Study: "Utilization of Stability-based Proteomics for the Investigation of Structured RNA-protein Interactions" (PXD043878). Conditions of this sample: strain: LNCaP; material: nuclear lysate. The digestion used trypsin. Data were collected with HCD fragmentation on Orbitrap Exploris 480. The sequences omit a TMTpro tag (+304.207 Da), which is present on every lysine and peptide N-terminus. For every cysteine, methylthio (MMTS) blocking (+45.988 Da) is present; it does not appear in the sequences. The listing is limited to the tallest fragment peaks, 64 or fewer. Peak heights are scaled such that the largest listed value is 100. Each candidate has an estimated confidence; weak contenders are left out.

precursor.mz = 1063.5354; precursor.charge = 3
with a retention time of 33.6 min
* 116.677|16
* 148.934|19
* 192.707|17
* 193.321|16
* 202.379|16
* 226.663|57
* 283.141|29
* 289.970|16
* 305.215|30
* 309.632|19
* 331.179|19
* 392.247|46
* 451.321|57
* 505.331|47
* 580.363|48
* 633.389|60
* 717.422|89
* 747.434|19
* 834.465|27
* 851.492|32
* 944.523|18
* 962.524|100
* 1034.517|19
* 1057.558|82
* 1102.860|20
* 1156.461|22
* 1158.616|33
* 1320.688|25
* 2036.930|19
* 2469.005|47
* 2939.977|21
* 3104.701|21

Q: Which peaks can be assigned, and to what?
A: y1 +K at 451.321; y2 +E at 580.363; y3 +H at 717.422; y6 +PQD at 1057.558; y7 +T at 1158.616; b1 +S at 392.247; b2 +I at 505.331; b3 +Q at 633.389; b5 +GG at 747.434; b6 +S at 834.465; b7 +Q at 962.524; b11 at 1320.688; QPG internal at 283.141; tag ion at 305.215

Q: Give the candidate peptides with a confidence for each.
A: SIQGGSQPGGFSPGQNQVTPQDHEK - secure, 99%

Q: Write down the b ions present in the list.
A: b1, b2, b3, b5, b6, b7 and b11.

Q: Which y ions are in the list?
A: y1, y2, y3, y6 and y7.